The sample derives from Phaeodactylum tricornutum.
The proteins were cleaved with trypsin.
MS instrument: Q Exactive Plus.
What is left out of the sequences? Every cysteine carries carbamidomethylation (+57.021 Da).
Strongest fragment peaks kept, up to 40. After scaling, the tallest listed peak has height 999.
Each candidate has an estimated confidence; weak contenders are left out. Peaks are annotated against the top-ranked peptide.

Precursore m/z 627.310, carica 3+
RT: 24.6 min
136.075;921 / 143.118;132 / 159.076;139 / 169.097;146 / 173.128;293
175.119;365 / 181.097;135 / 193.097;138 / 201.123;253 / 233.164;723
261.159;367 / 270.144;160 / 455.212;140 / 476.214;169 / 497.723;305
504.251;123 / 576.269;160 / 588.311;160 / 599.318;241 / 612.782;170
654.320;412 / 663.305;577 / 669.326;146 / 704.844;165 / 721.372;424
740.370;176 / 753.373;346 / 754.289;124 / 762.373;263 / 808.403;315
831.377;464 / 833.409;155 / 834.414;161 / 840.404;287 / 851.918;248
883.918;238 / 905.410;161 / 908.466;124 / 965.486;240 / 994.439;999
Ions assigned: 175.119 is y1, 455.212 is y8^2+, 612.782 is y11^2+, 669.326 is y12^2+, 704.844 is y13^2+, 753.373 is y14^2+, 840.404 is y16^2+, 883.918 is y17^2+, 201.123 is b2, 721.372 is y14-64^2+, 808.403 is y16-64^2+, 851.918 is y17-64^2+, 270.144 is b3-18, 173.128 is a2
Peptide: LSSSPAIVTDSESGAM[Oxidation]RR
P(correct): 90%
Calculated mass: 1878.9105 Da | Share of listed intensity explained: 32% | Cleavages seen: 8 of 17 | Protein: Heat shock protein 90 (PTTT1_LOCUS43166, A0A8J9X8K3) | Taxon: Phaeodactylum tricornutum | Measured neutral mass: 1878.908 Da